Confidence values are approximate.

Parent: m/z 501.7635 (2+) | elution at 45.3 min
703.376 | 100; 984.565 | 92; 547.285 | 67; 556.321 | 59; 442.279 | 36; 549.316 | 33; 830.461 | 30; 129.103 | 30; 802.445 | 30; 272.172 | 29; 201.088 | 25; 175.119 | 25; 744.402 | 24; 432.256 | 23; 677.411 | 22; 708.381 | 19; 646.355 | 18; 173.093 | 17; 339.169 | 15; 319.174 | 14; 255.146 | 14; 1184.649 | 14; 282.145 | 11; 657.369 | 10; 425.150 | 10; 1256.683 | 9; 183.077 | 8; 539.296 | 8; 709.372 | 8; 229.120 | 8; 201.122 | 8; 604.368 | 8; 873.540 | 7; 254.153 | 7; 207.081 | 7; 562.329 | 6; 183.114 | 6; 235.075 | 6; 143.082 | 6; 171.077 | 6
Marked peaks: 175.119 [y1], 319.174 [y3], 432.256 [y4], 547.285 [y5], 646.355 [y6], 703.376 [y7], 802.445 [y8], 201.088 [b2], 183.077 [b2-H2O], 282.145 [b3-H2O], 339.169 [b4-H2O], 173.093 [a2], 183.114 [IS-H2O internal], 201.122 [IS internal], 229.120 [DI internal]
Ranked matches:
- EAVGVDISGR | very strong, 99%
Molecular formula: C41H71N13O16; Calculated mass: 1001.5142 Da; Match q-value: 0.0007; Protein: Centrosomal protein of 44 kDa (CEP44, Q9C0F1); Order not shown by the fragments: E1-A2, S8-G9

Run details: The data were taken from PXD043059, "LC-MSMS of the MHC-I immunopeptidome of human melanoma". This sample is of Homo sapiens origin. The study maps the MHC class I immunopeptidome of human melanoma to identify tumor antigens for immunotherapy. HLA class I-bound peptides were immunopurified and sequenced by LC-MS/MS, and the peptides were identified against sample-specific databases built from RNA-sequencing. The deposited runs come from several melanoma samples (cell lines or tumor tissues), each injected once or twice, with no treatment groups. The experiment did not involve protease digestion of the sample. Spectra were acquired on orbitrap.